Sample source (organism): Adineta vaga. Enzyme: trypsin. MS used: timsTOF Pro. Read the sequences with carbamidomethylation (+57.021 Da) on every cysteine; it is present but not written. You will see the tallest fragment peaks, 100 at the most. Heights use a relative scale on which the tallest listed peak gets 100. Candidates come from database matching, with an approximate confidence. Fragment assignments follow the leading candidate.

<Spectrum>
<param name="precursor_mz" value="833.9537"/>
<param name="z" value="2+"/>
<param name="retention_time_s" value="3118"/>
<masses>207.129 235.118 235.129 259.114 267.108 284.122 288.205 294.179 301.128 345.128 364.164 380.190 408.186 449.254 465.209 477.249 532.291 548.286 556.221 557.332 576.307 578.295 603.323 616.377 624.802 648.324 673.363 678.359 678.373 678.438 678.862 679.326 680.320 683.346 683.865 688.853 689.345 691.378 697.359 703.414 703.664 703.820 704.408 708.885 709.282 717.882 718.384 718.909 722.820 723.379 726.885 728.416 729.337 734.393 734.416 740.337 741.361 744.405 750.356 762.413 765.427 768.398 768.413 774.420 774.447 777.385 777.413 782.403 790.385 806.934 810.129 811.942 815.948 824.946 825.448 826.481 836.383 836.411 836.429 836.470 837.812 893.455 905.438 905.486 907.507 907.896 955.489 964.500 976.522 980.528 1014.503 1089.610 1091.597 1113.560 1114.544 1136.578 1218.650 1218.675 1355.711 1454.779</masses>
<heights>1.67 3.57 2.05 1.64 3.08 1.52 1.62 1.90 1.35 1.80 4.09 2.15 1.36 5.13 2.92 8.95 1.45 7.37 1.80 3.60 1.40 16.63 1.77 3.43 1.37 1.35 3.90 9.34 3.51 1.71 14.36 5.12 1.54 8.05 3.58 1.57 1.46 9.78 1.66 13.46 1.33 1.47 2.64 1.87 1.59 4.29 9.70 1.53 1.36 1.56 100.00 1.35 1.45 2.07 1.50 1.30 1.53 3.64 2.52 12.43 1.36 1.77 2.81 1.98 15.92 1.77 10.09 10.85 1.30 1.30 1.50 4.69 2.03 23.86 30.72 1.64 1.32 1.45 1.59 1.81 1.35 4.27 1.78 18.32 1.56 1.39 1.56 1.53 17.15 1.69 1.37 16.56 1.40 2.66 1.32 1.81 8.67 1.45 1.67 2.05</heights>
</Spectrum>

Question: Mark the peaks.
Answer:
288.205: y2 +IR
616.377: y5 +NTI
703.414: y6 +S
774.447: y7 +A
905.486: y8 +M
976.522: y9 +A
1089.610: y10 +L
1218.650: y11 +E
1355.711: y12 +H
678.359: y12^2
726.885: y13^2 +P
777.413: y14^2 +T
449.254: b4
578.295: b5 +E
691.378: b6 +L
762.413: b7 +A
893.455: b8 +M
964.500: b9 +A
717.882: y13-H2O^2
768.398: y14-H2O^2
294.179: b3-H2O
673.363: b6-H2O
744.405: b7-H2O
624.802: b12-H2O^2
734.416: a7
824.946: p-H2O^2
825.448: p-NH3^2
235.118: PH internal
267.108: HE internal
364.164: PHE internal
465.209: TPHE internal
477.249: PHEL internal
548.286: PHELA internal
679.326: PHELAM internal
678.862: y12^2 iso1

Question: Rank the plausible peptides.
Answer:
1) LTPHELAMASNTIIR | confident

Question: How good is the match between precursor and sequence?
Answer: The error is +3.4 ppm, given a calculated m/z of 833.9509.

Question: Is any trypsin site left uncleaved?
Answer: Missed sites: 0.

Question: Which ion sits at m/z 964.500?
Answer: It is b9 at m/z 964.500: the first 9 residues (LTPHELAMA), charge 1+.